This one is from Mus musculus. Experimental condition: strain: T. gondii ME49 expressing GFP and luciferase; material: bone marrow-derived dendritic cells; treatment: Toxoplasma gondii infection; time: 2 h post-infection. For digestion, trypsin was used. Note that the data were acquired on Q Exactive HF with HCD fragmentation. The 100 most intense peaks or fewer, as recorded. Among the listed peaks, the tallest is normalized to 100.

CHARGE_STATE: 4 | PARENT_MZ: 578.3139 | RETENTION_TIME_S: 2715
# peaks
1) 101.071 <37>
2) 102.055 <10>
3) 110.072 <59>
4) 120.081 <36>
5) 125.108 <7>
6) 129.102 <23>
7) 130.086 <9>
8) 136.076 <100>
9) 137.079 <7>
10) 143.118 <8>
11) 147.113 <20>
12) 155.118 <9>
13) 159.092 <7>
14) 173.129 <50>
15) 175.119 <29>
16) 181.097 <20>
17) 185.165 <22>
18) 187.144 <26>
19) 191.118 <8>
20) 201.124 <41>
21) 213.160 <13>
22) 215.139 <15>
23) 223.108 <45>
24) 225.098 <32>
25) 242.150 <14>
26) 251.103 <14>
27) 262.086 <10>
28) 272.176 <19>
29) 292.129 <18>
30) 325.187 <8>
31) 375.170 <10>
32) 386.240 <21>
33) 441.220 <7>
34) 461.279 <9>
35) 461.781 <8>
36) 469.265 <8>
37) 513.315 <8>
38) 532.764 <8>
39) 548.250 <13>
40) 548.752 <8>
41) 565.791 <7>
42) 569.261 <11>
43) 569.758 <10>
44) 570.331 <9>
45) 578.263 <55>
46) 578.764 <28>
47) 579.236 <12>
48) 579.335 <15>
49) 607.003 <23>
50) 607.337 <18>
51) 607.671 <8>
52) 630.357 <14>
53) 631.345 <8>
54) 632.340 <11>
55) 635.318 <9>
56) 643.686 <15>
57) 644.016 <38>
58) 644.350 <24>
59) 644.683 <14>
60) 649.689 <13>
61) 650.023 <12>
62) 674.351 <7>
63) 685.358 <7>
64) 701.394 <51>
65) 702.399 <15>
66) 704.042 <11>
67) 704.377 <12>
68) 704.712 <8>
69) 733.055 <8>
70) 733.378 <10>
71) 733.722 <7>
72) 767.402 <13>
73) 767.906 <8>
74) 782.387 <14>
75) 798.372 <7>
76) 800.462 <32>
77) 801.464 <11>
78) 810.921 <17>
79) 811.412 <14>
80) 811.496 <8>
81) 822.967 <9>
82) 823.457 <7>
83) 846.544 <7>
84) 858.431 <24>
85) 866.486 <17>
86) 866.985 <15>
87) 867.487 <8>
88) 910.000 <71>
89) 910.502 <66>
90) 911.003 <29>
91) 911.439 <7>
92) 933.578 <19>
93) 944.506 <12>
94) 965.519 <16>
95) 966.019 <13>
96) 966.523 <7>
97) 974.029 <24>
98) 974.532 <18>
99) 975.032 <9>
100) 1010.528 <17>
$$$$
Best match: LSYQSSNLRPNLHVANIVER
Certainty: secure, 99%
PTMs: none; Chemical formula: C100H164N32O31; Monoisotopic mass: 2309.2240 Da; Error: +1.1 ppm; Explained intensity: 49%; Cleavages seen: 11 of 19; Observed mass: 2309.226 Da
Fragment annotation: imm(Y) at 136.076 | y16²⁺ at 910.000 | y16²⁺+i at 910.502 | imm(H) at 110.072 | y6 at 701.394 | a2 at 173.129 | b2 at 201.124 | imm(Q) at 101.071 | y7 at 800.462 | y16²⁺+2i at 911.003 | y1 at 175.119 | y17²⁺ at 974.029 | y16³⁺ at 607.003 | y17²⁺+i at 974.532 | y16³⁺+i at 607.337 | y15²⁺ at 866.486 | y17-NH3²⁺ at 965.519 | y15²⁺+i at 866.985 | y6+i at 702.399 | y5 at 630.357 | y17³⁺ at 649.689 | y17-NH3²⁺+i at 966.019 | y17³⁺+i at 650.023 | y18³⁺+i at 704.377 | y18³⁺ at 704.042 | y7+i at 801.464 | imm(E) at 102.055 | y17²⁺+2i at 975.032 | y14²⁺ at 822.967 | y19³⁺ at 733.055 | y15²⁺+2i at 867.487 | y16³⁺+2i at 607.671 | y18³⁺+2i at 704.712 | y8²⁺ at 469.265 | internal PNL at 325.187 | imm(Y)+i at 137.079 | y17-NH3²⁺+2i at 966.523